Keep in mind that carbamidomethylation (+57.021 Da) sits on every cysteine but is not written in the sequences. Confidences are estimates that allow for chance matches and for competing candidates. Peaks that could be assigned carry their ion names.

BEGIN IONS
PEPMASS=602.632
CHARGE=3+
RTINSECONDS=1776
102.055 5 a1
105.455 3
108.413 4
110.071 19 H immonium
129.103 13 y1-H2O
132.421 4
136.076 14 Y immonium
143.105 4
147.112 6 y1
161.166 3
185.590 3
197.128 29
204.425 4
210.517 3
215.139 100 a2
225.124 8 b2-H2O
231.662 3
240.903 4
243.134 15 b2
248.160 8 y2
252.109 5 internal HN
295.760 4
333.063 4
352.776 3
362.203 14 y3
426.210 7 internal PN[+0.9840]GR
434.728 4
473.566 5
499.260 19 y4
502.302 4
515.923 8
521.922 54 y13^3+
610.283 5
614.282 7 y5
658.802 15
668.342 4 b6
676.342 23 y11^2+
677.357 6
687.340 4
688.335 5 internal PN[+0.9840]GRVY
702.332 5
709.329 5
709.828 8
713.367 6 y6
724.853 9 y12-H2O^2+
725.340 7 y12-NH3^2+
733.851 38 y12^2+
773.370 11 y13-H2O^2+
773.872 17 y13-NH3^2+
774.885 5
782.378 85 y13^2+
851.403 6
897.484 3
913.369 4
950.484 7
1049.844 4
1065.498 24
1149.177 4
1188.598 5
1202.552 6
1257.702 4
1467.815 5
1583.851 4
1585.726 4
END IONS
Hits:
1) ELPN[+0.9840]GRVYYVDHNTK | 99%
Modifications: deamidation on N4
Elemental formula: C80H120N22O26
Share of listed intensity explained: 68%
Backbone bonds with an ion: 10 of 14
Source protein: NEDD4-like E3 ubiquitin-protein ligase WWP2 (WWP2, O00308)
Residues: 310-324
Protein's organism: Homo sapiens
Neutral mass: 1804.874 Da

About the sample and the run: The origin of the sample is Homo sapiens. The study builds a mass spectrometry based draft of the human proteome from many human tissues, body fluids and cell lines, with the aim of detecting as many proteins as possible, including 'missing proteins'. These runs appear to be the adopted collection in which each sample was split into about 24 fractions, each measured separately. The enzyme used for digestion was trypsin. The data were collected using HCD fragmentation.